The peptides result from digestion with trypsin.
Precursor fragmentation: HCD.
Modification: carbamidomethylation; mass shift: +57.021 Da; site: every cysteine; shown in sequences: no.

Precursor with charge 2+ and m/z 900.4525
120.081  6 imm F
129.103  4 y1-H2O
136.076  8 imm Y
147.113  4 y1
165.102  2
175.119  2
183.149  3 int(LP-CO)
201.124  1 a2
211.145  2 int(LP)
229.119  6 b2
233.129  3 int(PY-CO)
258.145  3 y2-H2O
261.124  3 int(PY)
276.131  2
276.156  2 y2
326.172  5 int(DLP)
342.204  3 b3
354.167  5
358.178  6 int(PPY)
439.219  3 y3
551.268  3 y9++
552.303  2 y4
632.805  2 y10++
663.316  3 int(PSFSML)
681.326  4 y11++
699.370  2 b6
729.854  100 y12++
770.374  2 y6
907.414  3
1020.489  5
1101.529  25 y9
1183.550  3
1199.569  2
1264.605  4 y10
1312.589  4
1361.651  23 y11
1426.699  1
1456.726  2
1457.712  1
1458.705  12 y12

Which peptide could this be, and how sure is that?
1) LDLPPYPSFSMLYEK (almost certain, 99%)

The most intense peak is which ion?
That's y12++ at m/z 729.854, in other words the last 12 residues (PPYPSFSMLYEK), charge 2+.

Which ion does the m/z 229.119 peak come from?
Ion b2 is the peak at m/z 229.119: the first 2 residues (LD), charge 1+.